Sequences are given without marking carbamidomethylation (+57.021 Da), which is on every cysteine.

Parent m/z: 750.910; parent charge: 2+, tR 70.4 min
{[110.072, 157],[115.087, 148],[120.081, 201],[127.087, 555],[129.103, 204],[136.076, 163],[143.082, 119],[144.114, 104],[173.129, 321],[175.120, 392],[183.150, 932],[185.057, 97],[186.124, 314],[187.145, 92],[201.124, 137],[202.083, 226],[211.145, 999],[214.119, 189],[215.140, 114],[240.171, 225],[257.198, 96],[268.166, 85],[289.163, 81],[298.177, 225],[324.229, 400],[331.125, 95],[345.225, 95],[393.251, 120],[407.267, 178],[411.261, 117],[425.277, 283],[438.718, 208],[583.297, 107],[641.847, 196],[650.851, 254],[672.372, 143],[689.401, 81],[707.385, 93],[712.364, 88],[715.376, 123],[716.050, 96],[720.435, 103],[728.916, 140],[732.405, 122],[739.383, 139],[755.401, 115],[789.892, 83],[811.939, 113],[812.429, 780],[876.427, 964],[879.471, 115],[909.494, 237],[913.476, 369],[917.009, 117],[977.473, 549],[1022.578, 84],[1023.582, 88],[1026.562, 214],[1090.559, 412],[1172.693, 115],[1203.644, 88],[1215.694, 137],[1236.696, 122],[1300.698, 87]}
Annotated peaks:
173.129 a(2)
175.120 y(1)
201.124 b(2)
298.177 b(3)
324.229 internal LPL
393.251 b(4)-H2O
411.261 b(4)
425.277 internal PLLT
438.718 y(8)^2
641.847 y(12)-H2O^2
650.851 y(12)^2
715.376 y(7)-CH4SO
812.429 y(8)-CH4SO
876.427 y(8)
913.476 y(9)-CH4SO
977.473 y(9)
1026.562 y(10)-CH4SO
1090.559 y(10)
1203.644 y(11)
1236.696 y(12)-CH4SO
1300.698 y(12)
Proposed peptides:
1. SLPLLTPM[+15.9949]SEIAGR (0.98)
PTMs: oxidation on M8
Chemical formula: C65H113N17O21S
Calculated mass: 1499.8018 Da
Source protein: Alanine dehydrogenase (ald, Q6LX40)
Protein positions: 126-139
Neutral mass: 1499.805 Da
Residues the ladder does not order: S1-L2, P7-G13

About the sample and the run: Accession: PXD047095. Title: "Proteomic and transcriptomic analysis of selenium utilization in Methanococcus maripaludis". Sample from Methanococcus maripaludis. Sample conditions: strain: JJ (DSM 2067); genome: CP026606; material: cells; medium: McSe medium. Digestion of the proteins employed trypsin. The instrument in this experiment was Q Exactive; ions were fragmented by HCD.